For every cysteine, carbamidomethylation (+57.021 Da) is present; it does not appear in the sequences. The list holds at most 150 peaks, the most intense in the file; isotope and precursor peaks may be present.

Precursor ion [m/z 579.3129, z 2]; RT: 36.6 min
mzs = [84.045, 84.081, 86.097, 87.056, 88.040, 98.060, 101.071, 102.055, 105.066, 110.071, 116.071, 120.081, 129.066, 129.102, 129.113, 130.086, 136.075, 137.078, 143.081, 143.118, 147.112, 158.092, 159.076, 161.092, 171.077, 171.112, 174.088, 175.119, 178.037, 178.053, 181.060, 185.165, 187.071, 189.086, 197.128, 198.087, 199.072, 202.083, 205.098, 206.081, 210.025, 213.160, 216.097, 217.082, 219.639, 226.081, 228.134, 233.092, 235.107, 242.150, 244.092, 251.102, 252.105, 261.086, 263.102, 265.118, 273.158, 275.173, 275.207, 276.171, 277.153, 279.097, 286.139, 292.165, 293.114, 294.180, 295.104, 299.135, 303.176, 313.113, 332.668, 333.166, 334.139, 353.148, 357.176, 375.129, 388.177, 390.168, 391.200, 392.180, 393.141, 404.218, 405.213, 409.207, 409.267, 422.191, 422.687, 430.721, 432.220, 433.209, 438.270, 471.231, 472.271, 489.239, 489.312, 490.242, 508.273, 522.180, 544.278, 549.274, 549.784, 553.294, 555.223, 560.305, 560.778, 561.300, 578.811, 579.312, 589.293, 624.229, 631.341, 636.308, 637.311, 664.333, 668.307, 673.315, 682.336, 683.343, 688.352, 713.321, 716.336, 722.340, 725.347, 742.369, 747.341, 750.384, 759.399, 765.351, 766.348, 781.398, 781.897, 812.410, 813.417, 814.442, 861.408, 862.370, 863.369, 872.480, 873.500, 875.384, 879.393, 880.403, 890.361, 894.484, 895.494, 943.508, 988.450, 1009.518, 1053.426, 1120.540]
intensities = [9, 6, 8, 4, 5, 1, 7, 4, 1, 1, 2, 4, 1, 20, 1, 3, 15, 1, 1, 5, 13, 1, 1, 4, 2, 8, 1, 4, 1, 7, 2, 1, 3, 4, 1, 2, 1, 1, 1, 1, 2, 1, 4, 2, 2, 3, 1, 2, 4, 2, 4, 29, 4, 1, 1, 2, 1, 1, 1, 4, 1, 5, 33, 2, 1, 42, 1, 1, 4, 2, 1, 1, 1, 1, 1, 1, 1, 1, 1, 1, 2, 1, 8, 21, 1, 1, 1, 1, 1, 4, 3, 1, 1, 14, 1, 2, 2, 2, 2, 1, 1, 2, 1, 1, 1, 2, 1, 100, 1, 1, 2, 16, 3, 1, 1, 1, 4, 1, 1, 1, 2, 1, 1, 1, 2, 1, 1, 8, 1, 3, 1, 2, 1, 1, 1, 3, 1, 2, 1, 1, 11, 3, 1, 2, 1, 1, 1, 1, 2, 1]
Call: DAVIQAGVEAGK (confidence 0.99)
Precursor mass error: +2.1 ppm
Share of listed intensity explained: 38%
Bonds covered: 8 of 11
Protein's organism: Amycolatopsis mediterranei
Order taken from the database: D1-A2, G7-V8, A10-G11
Ion assignments: 84.045 immonium E-H2O; 84.081 immonium K-NH3; 86.097 immonium L/I; 88.040 a1; 101.071 immonium Q; 102.055 immonium E; 129.102 y1-H2O; 130.086 y1-NH3; 147.112 y1; 159.076 a2; 187.071 b2; 275.173 y3; 286.139 b3; 404.218 y4; 560.305 y6; 579.312 prec^2; 631.341 y7; 742.369 y8-NH3; 759.399 y8; 872.480 y9

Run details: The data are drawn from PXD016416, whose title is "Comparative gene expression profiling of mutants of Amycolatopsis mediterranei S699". This sample is of Amycolatopsis mediterranei S699 origin. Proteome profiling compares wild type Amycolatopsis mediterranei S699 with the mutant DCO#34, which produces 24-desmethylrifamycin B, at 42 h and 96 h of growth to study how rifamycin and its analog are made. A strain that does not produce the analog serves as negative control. Conditions of this sample: material: cells. Digestion protease: trypsin. Instrument of acquisition: Q Exactive.